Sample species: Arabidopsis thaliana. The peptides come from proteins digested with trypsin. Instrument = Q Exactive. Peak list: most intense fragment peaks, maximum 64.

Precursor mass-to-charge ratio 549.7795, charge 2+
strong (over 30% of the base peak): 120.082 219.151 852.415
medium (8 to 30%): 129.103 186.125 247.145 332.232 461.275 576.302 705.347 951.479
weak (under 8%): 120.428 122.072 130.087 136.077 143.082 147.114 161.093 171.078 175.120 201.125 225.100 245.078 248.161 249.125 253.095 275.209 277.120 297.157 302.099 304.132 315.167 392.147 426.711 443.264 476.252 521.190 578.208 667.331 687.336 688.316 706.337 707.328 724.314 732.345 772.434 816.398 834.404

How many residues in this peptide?
Residues: 9.

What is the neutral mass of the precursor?
With 1.00728 as the proton mass, (m/z − 1.00728) × 2 = 1097.544 Da.

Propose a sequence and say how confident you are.
1) FVFEDEGKK (confident)

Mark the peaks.
147.114,y(1)
275.209,y(2)
332.232,y(3)
461.275,y(4)
576.302,y(5)
705.347,y(6)
852.415,y(7)
426.711,y(7)(2+)
951.479,y(8)
476.252,y(8)(2+)
247.145,b(2)
129.103,y(1)-18
130.087,y(1)-17
443.264,y(4)-18
687.336,y(6)-18
688.316,y(6)-17
834.404,y(7)-18
219.151,a(2)
186.125,int GK
245.078,int ED
249.125,int FE-28
277.120,int FE
297.157,int EGK-18
302.099,int DEG
315.167,int EGK
392.147,int FED
521.190,int FEDE
120.082,imm. F